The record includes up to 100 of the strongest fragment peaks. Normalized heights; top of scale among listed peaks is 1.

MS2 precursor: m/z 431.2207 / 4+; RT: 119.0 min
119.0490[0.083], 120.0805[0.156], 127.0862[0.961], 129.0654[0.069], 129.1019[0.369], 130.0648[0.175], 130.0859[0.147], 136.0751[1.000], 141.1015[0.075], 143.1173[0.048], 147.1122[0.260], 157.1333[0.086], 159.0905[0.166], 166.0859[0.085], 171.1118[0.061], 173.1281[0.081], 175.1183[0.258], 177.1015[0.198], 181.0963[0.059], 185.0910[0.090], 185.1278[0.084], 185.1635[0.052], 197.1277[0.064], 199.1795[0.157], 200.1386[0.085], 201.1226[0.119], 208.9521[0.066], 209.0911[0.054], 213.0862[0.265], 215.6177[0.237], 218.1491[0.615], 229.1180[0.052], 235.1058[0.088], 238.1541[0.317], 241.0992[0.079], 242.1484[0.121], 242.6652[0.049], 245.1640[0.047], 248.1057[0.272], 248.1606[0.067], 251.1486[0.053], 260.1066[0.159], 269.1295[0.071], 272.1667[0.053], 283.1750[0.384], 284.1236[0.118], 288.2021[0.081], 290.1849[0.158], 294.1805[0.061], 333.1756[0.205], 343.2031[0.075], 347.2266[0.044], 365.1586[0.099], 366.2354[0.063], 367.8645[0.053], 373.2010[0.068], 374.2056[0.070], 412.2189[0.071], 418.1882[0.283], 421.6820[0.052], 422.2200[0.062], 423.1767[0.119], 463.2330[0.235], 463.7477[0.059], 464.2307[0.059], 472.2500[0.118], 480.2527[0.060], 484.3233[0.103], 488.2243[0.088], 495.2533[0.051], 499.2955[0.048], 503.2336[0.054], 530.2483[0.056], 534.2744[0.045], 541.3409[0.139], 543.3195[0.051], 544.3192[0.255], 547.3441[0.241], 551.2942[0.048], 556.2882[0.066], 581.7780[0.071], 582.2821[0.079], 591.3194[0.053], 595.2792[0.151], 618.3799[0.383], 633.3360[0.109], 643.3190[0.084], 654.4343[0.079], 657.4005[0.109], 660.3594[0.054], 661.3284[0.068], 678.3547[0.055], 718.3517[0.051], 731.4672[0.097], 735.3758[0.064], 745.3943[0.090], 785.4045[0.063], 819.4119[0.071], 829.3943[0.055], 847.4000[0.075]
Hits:
1. [Carbamidomethyl]-PKPDIHPTWYPDAK (50%)
2. PK[Carbamidomethyl]PDIHPTWYPDAK (20%)
3. something unlisted (30%)
The site of the modification is ambiguous.
Observed mass: 1720.854 Da
Peak labels, assuming the first:
* 136.0751 = imm Y
* 127.0862 = a1
* 218.1491 = y2
* 283.1750 = b2
* 129.1019 = y1-H2O
* 147.1122 = y1
* 215.6177 = y4++
* 333.1756 = y3
* 159.0905 = imm W
* 130.0859 = y1-NH3
* 201.1226 = y2-NH3
* 472.2500 = b8++
* 284.1236 = PDA internal
* 745.3943 = b6
* 200.1386 = y2-H2O
* 412.2189 = y4-H2O
* 661.3284 = PDIHPT internal
* 373.2010 = b6++
* 556.2882 = b9-H2O++
* 495.2533 = b4

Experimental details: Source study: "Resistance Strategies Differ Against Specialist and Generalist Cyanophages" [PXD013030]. The sample: organism: Synechococcus; treatment: cyanophage infection. The proteins had been digested by trypsin. Instrument and fragmentation method: Q Exactive, HCD.